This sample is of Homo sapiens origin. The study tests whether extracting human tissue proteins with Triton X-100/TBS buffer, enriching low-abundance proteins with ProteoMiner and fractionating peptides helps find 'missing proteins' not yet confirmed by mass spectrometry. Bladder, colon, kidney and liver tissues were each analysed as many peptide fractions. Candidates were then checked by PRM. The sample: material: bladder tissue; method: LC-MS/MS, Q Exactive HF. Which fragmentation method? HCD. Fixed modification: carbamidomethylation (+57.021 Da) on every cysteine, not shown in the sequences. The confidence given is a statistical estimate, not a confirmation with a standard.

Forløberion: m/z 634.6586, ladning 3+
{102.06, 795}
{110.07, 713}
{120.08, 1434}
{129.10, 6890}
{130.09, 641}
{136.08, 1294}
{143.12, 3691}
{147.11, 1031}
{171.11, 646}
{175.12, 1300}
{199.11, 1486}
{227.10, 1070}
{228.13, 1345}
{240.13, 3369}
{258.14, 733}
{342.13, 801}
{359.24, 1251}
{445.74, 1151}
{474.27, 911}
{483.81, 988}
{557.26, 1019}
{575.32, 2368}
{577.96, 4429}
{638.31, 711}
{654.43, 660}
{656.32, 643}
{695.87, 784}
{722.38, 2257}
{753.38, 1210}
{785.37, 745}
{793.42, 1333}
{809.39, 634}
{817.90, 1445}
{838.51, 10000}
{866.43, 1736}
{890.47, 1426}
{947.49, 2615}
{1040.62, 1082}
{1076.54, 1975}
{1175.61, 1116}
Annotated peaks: 175.12 y1 +R, 359.24 y3 +AI, 474.27 y4 +D, 575.32 y5 +T, 722.38 y6 +F, 793.42 y7 +A, 890.47 y8 +P, 445.74 y8^2, 947.49 y9 +G, 1076.54 y10 +E, 1175.61 y11 +V, 695.87 y13^2 +SK, 753.38 y14^2 +D, 817.90 y15^2 +E, 866.43 y16^2 +P, 577.96 y16^3, 171.11 b2 +GI, 143.12 a2, 199.11 internal PE-28, 227.10 internal PE, 342.13 internal PED, 557.26 internal PEDSK, 656.32 internal PEDSKV, 102.06 imm(E), 120.08 imm(F)
Putative IDs: {"GIPEDSKVEGPAFTDAIR": "confident, 99%"}
Modifications: none
Monoisotopic mass: 1900.9531 Da
Precursor mass error: +0.5 ppm
Matched intensity: 56%
Source protein: Protein Niban 2 (NIBAN2, Q96TA1)
Position in protein: 197-214
Protein's organism: Homo sapiens
Order taken from the database: G1-I2, S6-K7, A16-I17